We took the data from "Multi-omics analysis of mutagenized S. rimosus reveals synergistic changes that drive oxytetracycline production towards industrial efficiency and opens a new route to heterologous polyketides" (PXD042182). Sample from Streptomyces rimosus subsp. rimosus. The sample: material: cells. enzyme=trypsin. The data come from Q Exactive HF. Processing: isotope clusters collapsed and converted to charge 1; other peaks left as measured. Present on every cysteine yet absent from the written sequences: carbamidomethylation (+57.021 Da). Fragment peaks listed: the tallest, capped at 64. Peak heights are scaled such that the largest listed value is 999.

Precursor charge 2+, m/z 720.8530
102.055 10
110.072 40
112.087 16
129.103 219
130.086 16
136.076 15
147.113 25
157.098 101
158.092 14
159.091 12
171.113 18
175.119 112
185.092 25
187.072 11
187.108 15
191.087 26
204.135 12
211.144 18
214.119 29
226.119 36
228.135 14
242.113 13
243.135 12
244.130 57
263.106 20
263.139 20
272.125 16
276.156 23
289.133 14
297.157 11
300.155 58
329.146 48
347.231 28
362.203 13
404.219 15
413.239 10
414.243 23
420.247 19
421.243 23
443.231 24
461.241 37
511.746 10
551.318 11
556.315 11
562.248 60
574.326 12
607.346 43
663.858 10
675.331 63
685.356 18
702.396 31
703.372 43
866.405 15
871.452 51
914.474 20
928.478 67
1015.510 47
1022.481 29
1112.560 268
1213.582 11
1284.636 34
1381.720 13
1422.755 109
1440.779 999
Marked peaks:
1112.56: y11
129.10: a2
157.10: b2
928.48: y9
675.33: y6
562.25: y5
871.45: y8
329.15: b4
1015.51: y10
214.12: b3
147.11: y1
276.16: y2
272.13: internal VGD
130.09: y1-NH3
242.11: internal PSG
551.32: internal PSGPVL
102.06: immonium E
ID: GVGDPSGPVLGNDEK
Est. probability: 99%
Next best: none close
PTMs: none; Elemental formula: C60H97N17O24; Precursor mass error: +1.5 ppm; Intensity explained: 33%; Neutral mass: 1439.691 Da; Order not fixed by the main ion series: G1-V2, P8-V9, G11-D13